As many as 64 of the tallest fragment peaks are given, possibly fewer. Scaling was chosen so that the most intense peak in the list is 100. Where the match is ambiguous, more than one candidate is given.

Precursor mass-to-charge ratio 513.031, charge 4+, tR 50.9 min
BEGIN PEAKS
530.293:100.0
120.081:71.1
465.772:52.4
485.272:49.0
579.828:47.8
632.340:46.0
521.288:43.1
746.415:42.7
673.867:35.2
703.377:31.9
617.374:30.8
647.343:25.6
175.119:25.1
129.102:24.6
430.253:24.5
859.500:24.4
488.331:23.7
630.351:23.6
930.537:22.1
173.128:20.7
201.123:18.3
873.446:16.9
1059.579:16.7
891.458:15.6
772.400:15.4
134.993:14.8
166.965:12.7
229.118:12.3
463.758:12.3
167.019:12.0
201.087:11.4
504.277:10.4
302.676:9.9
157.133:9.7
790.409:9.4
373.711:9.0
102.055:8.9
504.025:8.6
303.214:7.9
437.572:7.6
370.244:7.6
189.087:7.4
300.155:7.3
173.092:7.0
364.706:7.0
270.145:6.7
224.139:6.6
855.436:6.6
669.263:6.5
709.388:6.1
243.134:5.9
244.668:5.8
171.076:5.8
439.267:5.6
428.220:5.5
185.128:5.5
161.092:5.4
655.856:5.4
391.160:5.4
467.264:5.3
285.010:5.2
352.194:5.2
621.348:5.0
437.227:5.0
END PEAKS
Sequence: KLQDFASTVEALEEGKKR (confidence 0.99)
PTMs: none
Theoretical neutral mass: 2048.0902 Da
Taxon: Homo sapiens
Observed mass: 2048.095 Da
Explained peaks:
175.12  y1
303.21  y2
488.33  y4
244.67  y4²⁺
617.37  y5
746.42  y6
373.71  y6²⁺
859.50  y7
430.25  y7²⁺
930.54  y8
465.77  y8²⁺
1059.58  y9
530.29  y9²⁺
579.83  y10²⁺
630.35  y11²⁺
673.87  y12²⁺
709.39  y13²⁺
370.24  b3
485.27  b4
632.34  b5
703.38  b6
352.19  b6²⁺
790.41  b7
891.46  b8
364.71  y6-H2O²⁺
521.29  y9-H2O²⁺
621.35  y11-H2O²⁺
467.26  b4-H2O
772.40  b7-H2O
873.45  b8-H2O
437.23  b8-H2O²⁺
157.13  int AL-CO
161.09  int ST-CO
171.08  int ST-H2O
173.09  int EA-CO
173.13  int TV-CO
185.13  int AL
189.09  int ST
201.09  int EA
201.12  int TV
229.12  int VE
243.13  int LE
300.16  int VEA
391.16  int QDF
102.06  imm. E
120.08  imm. F

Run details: Species sampled: Homo sapiens. Recorded for this sample: run type: fraction series; material: ureter tissue; clinical group: healthy; extract: whole tissue protein extract, OFFGel isoelectric focusing prefractionation, tryptic digest; method: Q Exactive, 120 min reversed-phase gradient, DDA; fraction: OFFGel fraction 11. Proteins were proteolysed with trypsin. Fragmentation | HCD.